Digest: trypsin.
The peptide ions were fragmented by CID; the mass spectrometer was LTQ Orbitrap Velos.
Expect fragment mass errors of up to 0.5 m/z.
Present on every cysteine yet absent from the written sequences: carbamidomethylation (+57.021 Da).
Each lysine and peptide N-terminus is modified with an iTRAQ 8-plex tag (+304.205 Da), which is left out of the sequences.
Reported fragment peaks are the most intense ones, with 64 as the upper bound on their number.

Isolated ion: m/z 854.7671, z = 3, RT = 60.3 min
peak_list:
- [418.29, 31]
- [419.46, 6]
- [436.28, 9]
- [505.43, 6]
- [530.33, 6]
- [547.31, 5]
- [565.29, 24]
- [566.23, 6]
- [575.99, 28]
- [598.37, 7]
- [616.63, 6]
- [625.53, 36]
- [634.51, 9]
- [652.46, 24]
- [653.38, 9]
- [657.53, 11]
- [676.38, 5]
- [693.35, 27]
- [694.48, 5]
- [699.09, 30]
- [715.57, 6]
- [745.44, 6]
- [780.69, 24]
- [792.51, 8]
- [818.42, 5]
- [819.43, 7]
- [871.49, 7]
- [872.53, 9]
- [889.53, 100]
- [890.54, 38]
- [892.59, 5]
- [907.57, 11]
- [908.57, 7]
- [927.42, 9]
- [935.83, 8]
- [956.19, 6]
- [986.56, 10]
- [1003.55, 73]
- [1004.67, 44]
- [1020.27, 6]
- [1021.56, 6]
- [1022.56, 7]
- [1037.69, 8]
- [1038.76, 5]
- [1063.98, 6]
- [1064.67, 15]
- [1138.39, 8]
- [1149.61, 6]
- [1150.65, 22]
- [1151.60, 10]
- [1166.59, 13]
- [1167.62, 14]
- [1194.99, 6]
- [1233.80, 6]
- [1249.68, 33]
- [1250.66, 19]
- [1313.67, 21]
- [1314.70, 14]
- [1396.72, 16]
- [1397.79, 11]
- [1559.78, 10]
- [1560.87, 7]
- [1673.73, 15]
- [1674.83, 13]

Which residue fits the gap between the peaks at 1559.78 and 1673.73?
They sit 113.95 apart, and that matches asparagine (N) (residue mass 114.04).

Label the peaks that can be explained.
436.28: y3 +FNR, 565.29: y4 +E, 693.35: y5 +Q, 792.51: y6 +V, 889.53: y7 +P, 1003.55: y8 +N, 1166.59: y9 +Y, 1313.67: y10 +F, 657.53: y10 2+, 956.19: y16 2+, 418.29: b1 +I, 505.43: b2 +S, 652.46: b3 +F, 1021.56: b7, 1150.65: b8 +E, 575.99: b8 2+, 1249.68: b9 +V, 625.53: b9 2+, 1396.72: b10 +F, 699.09: b10 2+, 1559.78: b11 +Y, 780.69: b11 2+, 1673.73: b12 +N, 547.31: y4-H2O, 676.38: y5-NH3, 871.49: y7-H2O, 872.53: y7-NH3, 986.56: y8-NH3, 1149.61: y9-NH3, 634.51: b3-H2O, 818.42: b5-H2O, 907.57: b6 or y15 2+, 419.46: b1 13C, 566.23: y4 13C, 653.38: b3 13C, 694.48: y5 13C, 890.54: y7 13C, 1004.67: y8 13C, 1151.60: b8 13C, 1250.66: b9 13C, 1314.70: y10 13C, 1397.79: b10 13C, 1560.87: b11 13C, 1674.83: b12 13C

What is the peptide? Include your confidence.
ISFPSANEVFYNPVQEFNR
Confidence in the match: 99%

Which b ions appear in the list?
b1, b2, b3, b7, b8, b9, b10, b11 and b12.